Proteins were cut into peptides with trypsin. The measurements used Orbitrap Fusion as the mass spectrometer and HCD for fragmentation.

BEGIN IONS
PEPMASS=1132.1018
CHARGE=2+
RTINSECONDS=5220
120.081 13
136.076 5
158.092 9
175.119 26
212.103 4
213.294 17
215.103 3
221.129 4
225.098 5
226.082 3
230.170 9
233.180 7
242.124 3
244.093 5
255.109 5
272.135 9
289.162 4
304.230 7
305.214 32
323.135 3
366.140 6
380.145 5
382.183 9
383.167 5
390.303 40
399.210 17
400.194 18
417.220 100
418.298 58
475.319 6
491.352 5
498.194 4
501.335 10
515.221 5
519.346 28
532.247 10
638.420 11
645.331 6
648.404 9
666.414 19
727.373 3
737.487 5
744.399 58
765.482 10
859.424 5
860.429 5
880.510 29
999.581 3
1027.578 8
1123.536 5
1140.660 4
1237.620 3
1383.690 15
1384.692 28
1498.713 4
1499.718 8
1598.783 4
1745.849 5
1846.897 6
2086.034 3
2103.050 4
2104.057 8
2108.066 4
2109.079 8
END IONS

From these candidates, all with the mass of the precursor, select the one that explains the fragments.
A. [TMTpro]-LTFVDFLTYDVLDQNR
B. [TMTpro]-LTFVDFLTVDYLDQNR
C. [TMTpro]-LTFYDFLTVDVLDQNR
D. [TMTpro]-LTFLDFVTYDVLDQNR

A ([TMTpro]-LTFVDFLTYDVLDQNR). Ion types: b and y; matched: 17 for A, 15 for B, 10 for C and 12 for D.

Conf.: near certain, 99%
Assignments: 120.081 [immonium F], 136.076 [immonium Y], 158.092 [y1-17], 175.119 [y1], 215.103 [internal VD], 244.093 [internal DQ], 272.135 [y2-17], 289.162 [y2], 305.214 [tag ion], 380.145 [internal TYD], 390.303 [a1], 399.210 [y3-18], 400.194 [y3-17], 417.220 [y3], 418.298 [b1], 491.352 [a2], 501.335 [b2-18], 515.221 [y4-17], 519.346 [b2], 532.247 [y4], 638.420 [a3], 645.331 [y5], 648.404 [b3-18], 666.414 [b3], 727.373 [y6-17], 737.487 [a4], 744.399 [y6], 765.482 [b4], 859.424 [y7], 880.510 [b5], 999.581 [a6], 1027.578 [b6], 1123.536 [y9], 1140.660 [b7], 1383.690 [y11], 1498.713 [y12]